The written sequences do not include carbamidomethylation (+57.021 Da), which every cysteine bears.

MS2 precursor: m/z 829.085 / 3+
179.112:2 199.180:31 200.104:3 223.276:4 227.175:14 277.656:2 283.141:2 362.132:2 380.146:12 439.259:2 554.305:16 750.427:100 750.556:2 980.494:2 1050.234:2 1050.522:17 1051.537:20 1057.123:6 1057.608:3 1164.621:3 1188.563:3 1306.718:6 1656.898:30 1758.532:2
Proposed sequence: LLEDSDACFKGPTTTVPVPNAPR
Est. probability: 0.60
Could also be: none found
Fragment ions:
y5 554.305
y5 2+ 277.656
y7 750.427
y13 1306.718
b2 227.175
a2 199.180
internal PNA 283.141

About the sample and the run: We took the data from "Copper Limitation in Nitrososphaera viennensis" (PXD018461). This sample is of Nitrososphaera viennensis EN76 origin. The sample: strain: EN76; material: cells; treatment: copper limitation (TETA chelator); time: 13 days; extract: TRIzol protein extract. The proteins had been digested by trypsin. Tandem mass spectra were obtained on Q Exactive Plus. Peaks come from MaxQuant's processed lists, in which most multiply charged fragments are given as 1+.